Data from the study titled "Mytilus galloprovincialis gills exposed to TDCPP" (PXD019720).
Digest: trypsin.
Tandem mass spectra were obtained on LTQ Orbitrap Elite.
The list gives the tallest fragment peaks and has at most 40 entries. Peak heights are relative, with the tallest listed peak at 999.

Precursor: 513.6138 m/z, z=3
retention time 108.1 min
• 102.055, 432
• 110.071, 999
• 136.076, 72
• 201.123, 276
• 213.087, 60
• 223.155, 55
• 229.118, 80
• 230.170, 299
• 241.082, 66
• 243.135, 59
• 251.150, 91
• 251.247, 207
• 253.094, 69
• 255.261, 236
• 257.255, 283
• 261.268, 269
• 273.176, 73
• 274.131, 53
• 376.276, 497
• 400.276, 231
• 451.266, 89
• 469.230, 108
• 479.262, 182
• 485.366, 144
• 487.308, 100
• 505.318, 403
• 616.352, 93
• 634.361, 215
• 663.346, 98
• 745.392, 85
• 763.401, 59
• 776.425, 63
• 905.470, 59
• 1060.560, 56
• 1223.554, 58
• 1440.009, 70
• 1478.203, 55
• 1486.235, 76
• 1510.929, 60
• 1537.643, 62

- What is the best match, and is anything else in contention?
  DLLHPSLEEEK(tmt)
Conf.: 99%

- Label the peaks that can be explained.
  110.071 = Imm-H | 376.276 = y_1 | 102.055 = Imm-E | 505.318 = y_2 | 230.170 = intact tag | 201.123 = a_2 | 634.361 = y_3 | 479.262 = b_4 | 487.308 = y_2-H2O | 663.346 = b_6 | 616.352 = y_3-H2O | 251.150 = int LH | 451.266 = a_4 | 745.392 = y_4-H2O | 229.118 = b_2 | 776.425 = b_7 | 905.470 = b_8 | 243.135 = int LE | 763.401 = y_4 | 223.155 = int LH-CO

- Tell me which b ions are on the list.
  b2, b4, b6, b7 and b8.

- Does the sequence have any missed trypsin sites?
  No, none.

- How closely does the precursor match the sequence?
  +0.3 ppm, based on a calculated m/z of 513.6136.

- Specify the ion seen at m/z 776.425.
  What appears at m/z 776.425 is b_7, namely the first 7 residues (DLLHPSL), charge 1+.